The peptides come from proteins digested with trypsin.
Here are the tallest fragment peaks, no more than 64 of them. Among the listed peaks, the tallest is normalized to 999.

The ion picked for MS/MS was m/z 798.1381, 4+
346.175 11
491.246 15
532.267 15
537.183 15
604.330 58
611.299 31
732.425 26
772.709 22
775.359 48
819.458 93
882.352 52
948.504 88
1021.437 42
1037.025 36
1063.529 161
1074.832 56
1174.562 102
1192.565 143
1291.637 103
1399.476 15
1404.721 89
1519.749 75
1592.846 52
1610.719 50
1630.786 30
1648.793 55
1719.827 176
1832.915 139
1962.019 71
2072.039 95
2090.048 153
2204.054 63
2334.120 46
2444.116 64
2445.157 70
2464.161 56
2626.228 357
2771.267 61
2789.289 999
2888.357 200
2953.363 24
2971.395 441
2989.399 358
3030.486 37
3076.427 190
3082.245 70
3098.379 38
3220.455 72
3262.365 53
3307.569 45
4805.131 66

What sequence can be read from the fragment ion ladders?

The 4+ precursor at m/z 798.1381 corresponds to a neutral mass of 3188.523 Da.

y series, read from the C-terminus, beginning at water plus a proton (19.018):
y ion 491.246: +472.228 = a gap of unknown composition
y ion 604.330: +113.084 = L/I
y ion 732.425: +128.095 = K
y ion 819.458: +87.033 = S
y ion 948.504: +129.046 = E
y ion 1063.529: +115.025 = D
y ion 1192.565: +129.036 = E
y ion 1291.637: +99.072 = V
y ion 1404.721: +113.084 = L/I
y ion 1519.749: +115.028 = D
y ion 1648.793: +129.044 = E
y ion 1719.827: +71.034 = A
y ion 1832.915: +113.088 = L/I
y ion 2090.048: +257.133 = a gap, perhaps A + W, or E + K, or R + T
y ion 2334.120: +244.072 = a gap, perhaps D + E, or M(+15.99) + P
y ion 2626.228: +292.108 = a gap, perhaps E + Y
y ion 2789.289: +163.061 = Y
y ion 2888.357: +99.068 = V
y ion 2989.399: +101.042 = T
y ion 3076.427: +87.028 = S
From the last y ion to the intact peptide (MH+): 113.10 = L/I

These singly charged ions give only part of the sequence: LSTVY[292.108][244.072][257.133]LAEDLVEDESKL[472.228]. I and L are not distinguished.

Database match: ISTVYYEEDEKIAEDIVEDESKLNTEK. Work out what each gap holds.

YE weighs 292.106, for the gap of 292.108.
ED weighs 244.070, for the gap of 244.072.
EK weighs 257.138, for the gap of 257.133.
NTEK weighs 472.228, for the gap of 472.228.
Calculated mass 3188.514 Da; observed 3188.523 Da.

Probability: 99%
Labelled peaks: y4 (491.246) | y9^2 (532.267) | internal YEED (537.183) | y5 (604.330) | y6 (732.425) | y7 (819.458) | y8 (948.504) | y18-NH3^2 (1037.025) | y9 (1063.529) | y10-H2O (1174.562) | y10 (1192.565) | y11 (1291.637) | y12 (1404.721) | y13 (1519.749) | y14-H2O (1630.786) | y14 (1648.793) | y15 (1719.827) | y16 (1832.915) | y18-H2O (2072.039) | y18 (2090.048) | y20 (2334.120) | y21-H2O (2445.157) | y22 (2626.228) | y23-H2O (2771.267) | y23 (2789.289) | y24 (2888.357) | y25-H2O (2971.395) | y25 (2989.399) | y26 (3076.427)